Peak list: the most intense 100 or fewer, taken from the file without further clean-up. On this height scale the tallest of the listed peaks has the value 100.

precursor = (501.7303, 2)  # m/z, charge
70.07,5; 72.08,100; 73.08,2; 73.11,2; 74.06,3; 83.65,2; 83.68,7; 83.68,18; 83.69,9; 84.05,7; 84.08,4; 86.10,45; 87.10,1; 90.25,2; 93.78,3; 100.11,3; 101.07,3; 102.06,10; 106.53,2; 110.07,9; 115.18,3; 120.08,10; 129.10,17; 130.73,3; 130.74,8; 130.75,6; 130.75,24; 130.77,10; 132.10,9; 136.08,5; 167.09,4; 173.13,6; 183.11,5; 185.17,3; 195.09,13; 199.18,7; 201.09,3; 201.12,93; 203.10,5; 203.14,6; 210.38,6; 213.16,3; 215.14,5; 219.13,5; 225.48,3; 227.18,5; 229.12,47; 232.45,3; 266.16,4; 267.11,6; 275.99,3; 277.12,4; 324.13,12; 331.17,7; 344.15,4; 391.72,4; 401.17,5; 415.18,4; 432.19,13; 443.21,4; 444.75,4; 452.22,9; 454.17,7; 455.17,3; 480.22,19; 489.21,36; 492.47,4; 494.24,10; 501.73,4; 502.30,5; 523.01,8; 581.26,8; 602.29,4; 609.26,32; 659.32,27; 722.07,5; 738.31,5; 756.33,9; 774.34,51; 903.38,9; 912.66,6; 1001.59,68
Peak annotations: y3+ = 432.19; y4+ = 489.21; y5+ = 602.29; y6+ = 659.32; y7+ = 774.34; y8+ = 903.38; b2+ = 229.12; b3+ = 344.15; b4+ = 401.17; y2-H2O+ = 277.12; y7-H2O+ = 756.33; a2+ = 201.12; precursor++ = 501.73; int GH-CO = 167.09; int GH = 195.09; int HE = 267.11; int GHE = 324.13; int EDGI = 415.18; imm(V) = 72.08; imm(E-H2O) = 84.05; imm(L/I) = 86.10; imm(E) = 102.06; imm(H) = 110.07; imm(F) = 120.08; imm(V) isotope = 73.08; imm(L/I) isotope = 87.10
Sequence: VEDGIGHEF (prob. 99%)
PTMs: none
Chemical formula: C44H63N11O16
Calculated monoisotopic mass: 1001.4454 Da
Explained intensity: 55%
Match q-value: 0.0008
Protein's organism: Homo sapiens
Neutral mass: 1001.446 Da
Stretches of unproven order: H7-F9

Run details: The sample analysed here came from Homo sapiens. The study sought tumor-specific antigens for an anti-leukemia vaccine by deep profiling of MHC class I-presented peptides from primary acute myeloid leukemia samples of 19 patients. Immunopeptidomes were searched against personalized canonical proteomes derived from each patient's RNA sequencing. One patient sample was expanded as a xenograft tumor in immunodeficient mice. The sample: material: xenograft tumor from NSG mouse; clinical group: acute myeloid leukemia; extract: MHC class I peptides. No protease step here; the peptides were measured undigested. Mass spectrometer: Q Exactive HF.